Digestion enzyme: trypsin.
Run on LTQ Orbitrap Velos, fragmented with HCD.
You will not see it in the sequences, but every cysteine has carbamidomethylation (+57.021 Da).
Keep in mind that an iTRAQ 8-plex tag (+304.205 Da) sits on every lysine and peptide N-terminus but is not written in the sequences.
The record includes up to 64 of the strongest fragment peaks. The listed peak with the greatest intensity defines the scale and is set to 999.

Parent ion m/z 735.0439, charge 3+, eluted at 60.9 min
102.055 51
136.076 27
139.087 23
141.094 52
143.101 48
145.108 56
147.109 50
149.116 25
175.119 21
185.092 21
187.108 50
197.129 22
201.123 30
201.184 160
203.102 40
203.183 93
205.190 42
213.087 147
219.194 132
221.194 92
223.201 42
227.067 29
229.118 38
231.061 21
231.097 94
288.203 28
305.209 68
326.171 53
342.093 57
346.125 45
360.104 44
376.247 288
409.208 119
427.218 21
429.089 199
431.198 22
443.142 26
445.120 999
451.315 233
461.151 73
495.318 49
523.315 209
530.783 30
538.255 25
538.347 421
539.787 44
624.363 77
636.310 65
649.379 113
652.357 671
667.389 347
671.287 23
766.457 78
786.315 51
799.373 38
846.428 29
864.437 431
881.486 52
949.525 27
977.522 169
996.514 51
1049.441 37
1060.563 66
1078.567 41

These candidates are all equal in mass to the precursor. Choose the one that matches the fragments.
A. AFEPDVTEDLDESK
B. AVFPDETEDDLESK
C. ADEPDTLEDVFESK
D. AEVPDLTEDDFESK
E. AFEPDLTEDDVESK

Select E (AFEPDLTEDDVESK). b and y ions with a match: 7 for A, 4 for B, 4 for C, 4 for D and 12 for E.

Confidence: very high
Fragment assignments: 102.055 -> imm E | 185.092 -> int PD-CO | 201.123 -> int DL-CO | 203.102 -> int TE-CO | 213.087 -> int PD | 229.118 -> int DL | 231.061 -> int DD | 231.097 -> int TE | 305.209 -> tag ion | 326.171 -> int PDL | 342.093 -> int EDD-H2O | 346.125 -> int TED | 360.104 -> int EDD | 376.247 -> b1 | 427.218 -> int PDLT | 451.315 -> y1 | 461.151 -> int TEDD | 495.318 -> a2 | 523.315 -> b2 | 538.347 -> y2 | 624.363 -> a3 | 649.379 -> y3-H2O | 652.357 -> b3 | 667.389 -> y3 | 671.287 -> int PDLTED | 766.457 -> y4 | 846.428 -> b5-H2O | 864.437 -> b5 | 881.486 -> y5 | 949.525 -> a6 | 977.522 -> b6 | 996.514 -> y6 | 1060.563 -> b7-H2O | 1078.567 -> b7